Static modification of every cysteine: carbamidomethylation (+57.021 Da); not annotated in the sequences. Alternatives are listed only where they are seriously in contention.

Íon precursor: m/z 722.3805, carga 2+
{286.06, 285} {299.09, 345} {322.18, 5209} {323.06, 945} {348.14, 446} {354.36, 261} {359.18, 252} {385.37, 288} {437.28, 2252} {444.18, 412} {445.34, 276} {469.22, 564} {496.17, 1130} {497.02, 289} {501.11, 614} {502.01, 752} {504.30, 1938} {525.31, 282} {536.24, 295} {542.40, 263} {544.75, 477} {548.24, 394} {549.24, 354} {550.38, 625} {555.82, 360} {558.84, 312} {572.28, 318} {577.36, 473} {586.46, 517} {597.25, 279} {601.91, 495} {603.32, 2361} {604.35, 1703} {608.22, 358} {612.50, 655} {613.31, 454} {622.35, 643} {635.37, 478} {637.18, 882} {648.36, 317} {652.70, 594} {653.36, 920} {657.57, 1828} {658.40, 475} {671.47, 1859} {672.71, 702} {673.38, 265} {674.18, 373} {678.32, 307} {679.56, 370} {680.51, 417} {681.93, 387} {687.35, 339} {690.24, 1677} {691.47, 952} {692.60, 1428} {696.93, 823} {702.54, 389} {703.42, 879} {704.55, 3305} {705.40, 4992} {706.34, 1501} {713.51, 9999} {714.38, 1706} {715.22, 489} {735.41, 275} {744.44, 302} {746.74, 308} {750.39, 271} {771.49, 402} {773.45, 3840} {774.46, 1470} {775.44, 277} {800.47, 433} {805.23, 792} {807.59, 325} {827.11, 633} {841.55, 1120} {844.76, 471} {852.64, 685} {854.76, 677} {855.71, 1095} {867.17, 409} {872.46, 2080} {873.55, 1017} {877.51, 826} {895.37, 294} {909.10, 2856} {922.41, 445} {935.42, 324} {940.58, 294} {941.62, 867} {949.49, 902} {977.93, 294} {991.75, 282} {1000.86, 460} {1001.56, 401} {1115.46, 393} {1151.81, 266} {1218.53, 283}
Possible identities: {"EAQDKVAVVSQNR": 0.99}
Modifications: none | Calculated mass: 1442.7478 Da | Measured neutral mass: 1442.746 Da
Assignments: 444.18 -> b4, 504.30 -> y4, 572.28 -> b5, 603.32 -> y5, 653.36 -> b6-H2O, 671.47 -> b6, 713.51 -> precursor-H2O^2, 773.45 -> y7, 774.46 -> y7 M+1, 841.55 -> b8, 872.46 -> y8, 873.55 -> y8 M+1, 940.58 -> b9

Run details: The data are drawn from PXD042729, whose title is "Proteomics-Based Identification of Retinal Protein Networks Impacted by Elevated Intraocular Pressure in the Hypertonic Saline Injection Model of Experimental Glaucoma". The material is from Rattus norvegicus. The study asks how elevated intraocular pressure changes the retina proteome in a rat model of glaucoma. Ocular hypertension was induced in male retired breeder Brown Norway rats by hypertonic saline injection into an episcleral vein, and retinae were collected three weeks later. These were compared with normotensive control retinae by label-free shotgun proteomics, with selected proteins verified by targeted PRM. Conditions of this sample: strain: Brown Norway; material: retina. Peptides were generated by digestion with trypsin. Measured on LTQ Orbitrap Velos. Expect fragment mass errors of up to 0.5 m/z.